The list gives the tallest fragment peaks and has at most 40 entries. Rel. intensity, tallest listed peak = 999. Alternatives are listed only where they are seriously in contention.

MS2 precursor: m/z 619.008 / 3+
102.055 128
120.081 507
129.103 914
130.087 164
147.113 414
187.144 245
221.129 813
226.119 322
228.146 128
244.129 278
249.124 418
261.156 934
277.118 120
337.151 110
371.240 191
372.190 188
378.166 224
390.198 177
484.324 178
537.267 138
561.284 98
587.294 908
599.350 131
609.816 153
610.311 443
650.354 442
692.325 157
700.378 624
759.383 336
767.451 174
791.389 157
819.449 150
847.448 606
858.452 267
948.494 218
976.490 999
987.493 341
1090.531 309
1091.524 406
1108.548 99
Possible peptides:
* IRVNAVNPTVVMTPMGR (fairly confident)
Modified residues: none
Chemical formula: C79H139N25O22S2
Matched intensity: 4%
Measured neutral mass: 1854.002 Da
Matched peaks: 767.45 [b7], 791.39 [y7], 692.33 [y6], 561.28 [y5]
Probably mixed in: RAPFDLFENK, charge 2, m/z 618.82; its peaks: 147.11 [y1], 228.15 [b2], 261.16 [y2], 390.20 [y3], 537.27 [y4], 587.29 [b5], 650.35 [y5], 700.38 [b6], 847.45 [b7], 976.49 [b8], 1090.53 [b9]

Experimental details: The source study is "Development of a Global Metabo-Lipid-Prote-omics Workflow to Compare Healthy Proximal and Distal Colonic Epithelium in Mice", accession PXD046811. The analysed material came from Mus musculus. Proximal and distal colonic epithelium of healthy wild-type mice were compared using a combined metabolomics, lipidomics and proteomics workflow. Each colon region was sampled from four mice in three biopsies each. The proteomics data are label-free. Experimental condition: genotype: wild type; health: healthy. The peptides result from digestion with trypsin. These are HCD spectra acquired on Q Exactive HF-X.